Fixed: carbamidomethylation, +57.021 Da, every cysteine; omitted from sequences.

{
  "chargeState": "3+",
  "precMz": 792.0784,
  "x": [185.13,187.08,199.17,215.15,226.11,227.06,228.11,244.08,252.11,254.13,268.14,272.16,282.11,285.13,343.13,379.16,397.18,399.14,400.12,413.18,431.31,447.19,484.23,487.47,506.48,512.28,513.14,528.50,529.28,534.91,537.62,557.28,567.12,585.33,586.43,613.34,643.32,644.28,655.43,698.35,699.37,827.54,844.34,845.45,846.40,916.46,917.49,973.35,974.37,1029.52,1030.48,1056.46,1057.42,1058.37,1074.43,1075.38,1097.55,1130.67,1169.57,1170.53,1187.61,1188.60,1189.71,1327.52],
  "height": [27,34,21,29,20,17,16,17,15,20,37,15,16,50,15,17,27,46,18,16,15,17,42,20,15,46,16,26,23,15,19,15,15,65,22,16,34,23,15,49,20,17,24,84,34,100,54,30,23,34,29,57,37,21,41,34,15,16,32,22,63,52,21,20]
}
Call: FHNIMSNETIGTLAFLTSEIK(+8.01) (almost certain)
Mods: a heavy SILAC label on K21 | Chemical formula: C100[13C]6H168N24[15N]2O33S | Monoisotopic mass: 2373.2130 Da | Error: +0.2 ppm | Order not fixed by the main ion series: F1-H2, S6-N7, I20-K21
Annotation:
916.46,y8
845.45,y7
585.33,y5
1187.61,y11
1056.46,b9-H2O
917.49,y8 isotope
1188.60,y11 isotope
285.13,b2
698.35,y6
399.14,b3
512.28,b4
484.23,y4
1074.43,b9
1057.42,b9-H2O isotope
268.14,y2
1029.52,y9
846.40,y7 isotope
1075.38,b9 isotope
643.32,b5
973.35,b8
397.18,y3
844.34,b7
974.37,b8 isotope
586.43,y5 isotope
199.17,y3++
487.47,b8++
699.37,y6 isotope
537.62,b9++
400.12,b3 isotope
827.54,y7-H2O
379.16,y3-H2O
513.14,b4 isotope
1130.67,y10

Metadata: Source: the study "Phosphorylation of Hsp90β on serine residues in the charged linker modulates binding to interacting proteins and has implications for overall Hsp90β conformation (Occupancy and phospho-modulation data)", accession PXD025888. Species: Homo sapiens. The spectra were recorded on Orbitrap Fusion. Fragment m/z values are accurate only to about 0.5.